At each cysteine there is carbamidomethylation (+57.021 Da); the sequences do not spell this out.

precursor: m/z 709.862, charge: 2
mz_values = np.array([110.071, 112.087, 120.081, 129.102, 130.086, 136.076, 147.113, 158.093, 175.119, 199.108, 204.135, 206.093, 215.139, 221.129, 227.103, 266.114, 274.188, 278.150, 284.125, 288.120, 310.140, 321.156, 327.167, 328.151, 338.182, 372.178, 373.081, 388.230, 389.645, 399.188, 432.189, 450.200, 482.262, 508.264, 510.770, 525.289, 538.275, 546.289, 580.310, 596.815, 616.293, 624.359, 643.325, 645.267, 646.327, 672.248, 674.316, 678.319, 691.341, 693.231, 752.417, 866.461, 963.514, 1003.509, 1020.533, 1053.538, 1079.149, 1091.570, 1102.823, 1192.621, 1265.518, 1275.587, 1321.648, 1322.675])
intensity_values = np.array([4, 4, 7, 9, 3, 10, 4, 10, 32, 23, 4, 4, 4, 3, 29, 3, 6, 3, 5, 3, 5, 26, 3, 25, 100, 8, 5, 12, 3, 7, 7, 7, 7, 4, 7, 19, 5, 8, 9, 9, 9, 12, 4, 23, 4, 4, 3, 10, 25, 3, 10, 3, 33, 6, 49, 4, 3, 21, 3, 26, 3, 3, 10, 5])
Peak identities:
175.119 → y_1 +R
274.188 → y_2 +V
388.230 → y_3 +N
525.289 → y_4 +H
624.359 → y_5 +V
752.417 → y_6 +Q
866.461 → y_7 +N
963.514 → y_8 +P
482.262 → y_8²⁺
1020.533 → y_9 +G
510.770 → y_9²⁺
1091.570 → y_10 +A
546.289 → y_10²⁺
1192.621 → y_11 +T
596.815 → y_11²⁺
227.103 → b_2 +PE
328.151 → b_3 +T
399.188 → b_4 +A
158.093 → y_1-NH3
508.264 → y_4-NH3
1003.509 → y_9-NH3
310.140 → b_3-H2O
199.108 → a_2
327.167 → TAGP internal
110.071 → immonium H
112.087 → immonium R-NH3
Ranked matches:
  PETAGPNQVHNVR | 99%
Modifications: none
Backbone bonds with an ion: 11 of 12
Source protein: RAS protein activator like-3 (RASAL3, Q86YV0)
Protein positions: 190-202
Observed mass: 1417.709 Da

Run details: The sample comes from Homo sapiens. Recorded for this sample: clinical group: histologically normal; time: adult; material: natural killer cells; extract: SDS-PAGE gel protein fractionation; method: gel fractionation, LTQ Orbitrap Elite; fraction: 07. Method used for fragmentation: HCD.